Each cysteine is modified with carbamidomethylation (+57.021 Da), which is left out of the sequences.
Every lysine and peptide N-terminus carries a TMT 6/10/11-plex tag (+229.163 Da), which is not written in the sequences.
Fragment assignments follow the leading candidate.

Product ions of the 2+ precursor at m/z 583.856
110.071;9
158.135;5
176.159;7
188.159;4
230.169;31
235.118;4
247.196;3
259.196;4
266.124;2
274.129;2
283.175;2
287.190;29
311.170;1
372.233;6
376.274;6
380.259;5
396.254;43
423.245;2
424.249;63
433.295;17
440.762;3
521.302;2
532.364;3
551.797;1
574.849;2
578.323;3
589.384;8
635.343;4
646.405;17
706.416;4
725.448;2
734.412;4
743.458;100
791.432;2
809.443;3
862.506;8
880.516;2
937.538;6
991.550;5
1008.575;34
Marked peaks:
110.071: H immonium
230.169: intact tag
235.118: internal HP
259.196: a1
287.190: b1
311.170: internal PGGV
372.233: y6^2
376.274: y1
396.254: a2
424.249: b2
433.295: y2
440.762: y7^2
521.302: b3
532.364: y3
574.849: prec-H2O^2
578.323: b4
589.384: y4
635.343: b5
646.405: y5
706.416: a6
734.412: b6
743.458: y6
791.432: b7
880.516: y7
Possible identities: {"GHPGGVGK": "99%"}
Modified residues: only the fixed ones; Monoisotopic mass: 1165.6973 Da; Cleavages seen: 7 of 7; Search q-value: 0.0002; Protein match: Fibrillar collagen NC1 domain-containing protein (NEMVEDRAFT_v1g240903, A7RV65); Position in protein: 871-878; Taxon: Nematostella vectensis; Precursor neutral mass: 1165.697 Da; Order taken from the database: none

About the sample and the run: Derived from Nematostella vectensis. Protease for the digest: trypsin. Instrument of acquisition: Q Exactive.